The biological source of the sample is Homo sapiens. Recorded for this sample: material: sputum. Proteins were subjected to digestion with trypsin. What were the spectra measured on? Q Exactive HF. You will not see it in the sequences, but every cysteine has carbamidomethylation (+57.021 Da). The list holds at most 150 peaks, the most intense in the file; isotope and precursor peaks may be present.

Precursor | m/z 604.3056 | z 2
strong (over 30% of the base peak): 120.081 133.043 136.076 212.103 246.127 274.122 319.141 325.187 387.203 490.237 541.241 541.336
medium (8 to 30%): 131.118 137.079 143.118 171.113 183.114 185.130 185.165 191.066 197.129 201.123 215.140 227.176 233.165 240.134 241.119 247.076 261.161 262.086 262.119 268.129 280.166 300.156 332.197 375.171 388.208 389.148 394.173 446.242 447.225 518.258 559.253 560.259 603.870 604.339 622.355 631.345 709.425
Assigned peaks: y2 at 191.066, b2 at 185.130, b3 at 300.156, b4 at 447.225, b5 at 518.258, b6 at 631.345, y5-H2O at 559.253, immonium F at 120.081, immonium C(cam) at 133.043, y5-H2O+i at 560.259
Candidate sequences:
#1 LADFALLCLDG: 0.85
Chemical formula: C54H86N12O17S
Explained intensity: 19%
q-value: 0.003
Protein: Lactotransferrin (LTF, P02788)
Residues: 587-597
Taxon: Homo sapiens
Specificity: one end was not made by the enzyme
Order taken from the database: L1-A2, L7-L9, D10-G11